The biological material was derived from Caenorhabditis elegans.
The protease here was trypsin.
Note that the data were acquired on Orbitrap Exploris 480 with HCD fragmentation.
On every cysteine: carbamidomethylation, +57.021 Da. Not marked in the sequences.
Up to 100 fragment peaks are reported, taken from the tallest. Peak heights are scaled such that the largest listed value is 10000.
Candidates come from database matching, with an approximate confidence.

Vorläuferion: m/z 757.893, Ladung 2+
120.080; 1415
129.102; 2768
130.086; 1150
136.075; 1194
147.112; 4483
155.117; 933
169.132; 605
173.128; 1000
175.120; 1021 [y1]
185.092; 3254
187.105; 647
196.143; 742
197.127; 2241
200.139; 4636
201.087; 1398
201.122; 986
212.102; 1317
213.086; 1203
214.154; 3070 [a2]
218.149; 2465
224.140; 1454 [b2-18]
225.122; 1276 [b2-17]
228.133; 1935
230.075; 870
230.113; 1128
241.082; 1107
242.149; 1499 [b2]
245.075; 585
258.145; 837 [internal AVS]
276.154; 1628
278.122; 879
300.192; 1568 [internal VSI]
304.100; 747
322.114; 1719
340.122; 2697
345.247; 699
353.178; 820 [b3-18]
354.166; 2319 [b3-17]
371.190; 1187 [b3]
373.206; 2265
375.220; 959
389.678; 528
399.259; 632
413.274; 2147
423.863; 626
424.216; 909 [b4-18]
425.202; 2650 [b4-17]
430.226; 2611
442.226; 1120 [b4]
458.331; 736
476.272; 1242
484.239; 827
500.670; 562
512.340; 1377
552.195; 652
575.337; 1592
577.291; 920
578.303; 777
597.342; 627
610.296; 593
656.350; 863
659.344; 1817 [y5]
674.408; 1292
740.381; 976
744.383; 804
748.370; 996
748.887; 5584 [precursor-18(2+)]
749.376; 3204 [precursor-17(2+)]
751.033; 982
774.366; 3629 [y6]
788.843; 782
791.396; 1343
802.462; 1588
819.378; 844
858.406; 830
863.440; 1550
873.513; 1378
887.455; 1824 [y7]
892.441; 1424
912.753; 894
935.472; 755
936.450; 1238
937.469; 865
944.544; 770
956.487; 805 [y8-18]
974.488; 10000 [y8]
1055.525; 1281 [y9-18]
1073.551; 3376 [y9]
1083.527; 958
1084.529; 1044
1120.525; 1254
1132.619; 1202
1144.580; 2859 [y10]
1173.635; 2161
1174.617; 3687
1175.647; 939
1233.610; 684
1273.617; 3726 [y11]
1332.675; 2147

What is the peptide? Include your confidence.
QLEAVSIDEQNLR
Chance of being right: 99%
Also possible: -